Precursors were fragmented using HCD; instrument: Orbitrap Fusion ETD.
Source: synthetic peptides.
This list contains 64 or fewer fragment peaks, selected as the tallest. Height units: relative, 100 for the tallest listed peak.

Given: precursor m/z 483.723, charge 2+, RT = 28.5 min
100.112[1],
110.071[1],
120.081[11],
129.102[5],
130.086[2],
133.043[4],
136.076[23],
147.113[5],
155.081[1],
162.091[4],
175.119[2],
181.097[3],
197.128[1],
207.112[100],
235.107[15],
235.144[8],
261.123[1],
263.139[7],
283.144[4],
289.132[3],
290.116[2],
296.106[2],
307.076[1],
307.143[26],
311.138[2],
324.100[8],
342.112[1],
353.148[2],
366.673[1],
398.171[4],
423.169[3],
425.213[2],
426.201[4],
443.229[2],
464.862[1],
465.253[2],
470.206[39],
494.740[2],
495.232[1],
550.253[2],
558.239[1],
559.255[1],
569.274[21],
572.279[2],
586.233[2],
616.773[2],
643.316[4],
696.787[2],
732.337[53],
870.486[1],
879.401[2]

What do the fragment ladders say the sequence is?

The neutral mass is 965.431 Da for the 2+ precursor at m/z 483.723.

Starting from water plus a proton (19.018), the y series reads from the C-terminus:
y1 147.113: +128.095 = K
y2 307.143: +160.030 = C(+57.02)
y3 470.206: +163.063 = Y
y4 569.274: +99.068 = V
y5 732.337: +163.063 = Y
y6 879.401: +147.064 = F
Step from the final y ion to the whole peptide (MH+): 87.04 = S

b ladder from the N-terminus, baseline proton = 1.007:
b2 235.107: +234.100 = a gap, perhaps A + Y, or F + S, or H + P
b3 398.171: +163.064 = Y

Peptide matched to the spectrum: SFYVYC[Carbamidomethyl]K, computed mass 965.432 Da.

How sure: almost certain
Ions assigned: 147.11 y_1, 307.14 y_2, 470.21 y_3, 569.27 y_4, 732.34 y_5, 366.67 y_5++, 879.40 y_6, 235.11 b_2, 398.17 b_3, 129.10 y_1-H2O, 130.09 y_1-NH3, 289.13 y_2-H2O, 290.12 y_2-NH3, 207.11 a_2, 235.14 internal YV-CO, 263.14 internal YV, 283.14 internal FY-CO, 296.11 internal YC[Carbamidomethyl]-CO, 311.14 internal FY, 324.10 internal YC[Carbamidomethyl], 423.17 internal VYC[Carbamidomethyl], 426.20 internal YVY, 586.23 internal YVYC[Carbamidomethyl], 120.08 immonium F, 133.04 immonium C(cam), 136.08 immonium Y